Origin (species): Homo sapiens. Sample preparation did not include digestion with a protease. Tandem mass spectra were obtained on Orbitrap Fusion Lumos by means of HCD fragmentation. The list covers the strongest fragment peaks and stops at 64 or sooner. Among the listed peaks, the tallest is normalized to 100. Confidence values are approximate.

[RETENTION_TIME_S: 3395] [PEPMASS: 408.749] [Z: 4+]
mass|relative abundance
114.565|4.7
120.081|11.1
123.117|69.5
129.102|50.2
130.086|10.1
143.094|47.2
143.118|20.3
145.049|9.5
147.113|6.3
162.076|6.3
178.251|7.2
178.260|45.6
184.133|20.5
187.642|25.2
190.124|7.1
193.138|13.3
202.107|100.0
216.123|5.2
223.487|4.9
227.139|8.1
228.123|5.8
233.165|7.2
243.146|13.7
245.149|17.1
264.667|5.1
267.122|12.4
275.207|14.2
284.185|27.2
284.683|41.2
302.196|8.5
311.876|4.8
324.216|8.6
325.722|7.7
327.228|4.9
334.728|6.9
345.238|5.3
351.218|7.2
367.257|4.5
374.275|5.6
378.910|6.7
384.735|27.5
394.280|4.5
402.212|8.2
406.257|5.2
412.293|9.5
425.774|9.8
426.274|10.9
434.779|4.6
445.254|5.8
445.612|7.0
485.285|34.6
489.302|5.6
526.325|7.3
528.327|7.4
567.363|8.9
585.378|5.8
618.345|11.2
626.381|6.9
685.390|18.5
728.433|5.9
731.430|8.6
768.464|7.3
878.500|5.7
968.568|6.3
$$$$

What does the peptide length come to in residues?
Number of residues: 14.

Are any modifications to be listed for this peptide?
No.

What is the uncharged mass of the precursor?
The calculation (m/z − 1.00728) × 4 returns 1630.967 Da.

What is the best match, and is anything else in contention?
GLKLVDKFLEDVKK 0.99

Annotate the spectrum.
y1-H2O = 129.102, y3²⁺ = 187.642, a2 = 143.118, y2 = 275.207, y5 = 618.345, immonium F = 120.081, y1-NH3 = 130.086, b4 = 412.293, y6 = 731.430, b6 = 626.381, y1 = 147.113, y7 = 878.500, y4 = 489.302, y3 = 374.275, b4-H2O = 394.280

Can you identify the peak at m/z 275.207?
At m/z 275.207 the ion is y2, which denotes the last 2 residues (KK), charge 1+.

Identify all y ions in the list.
y1, y2, y3, y4, y5, y6 and y7.

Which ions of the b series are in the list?
b4 and b6.

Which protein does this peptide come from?
Alpha-1-antitrypsin (SERPINA1, P01009), residues 147 to 160.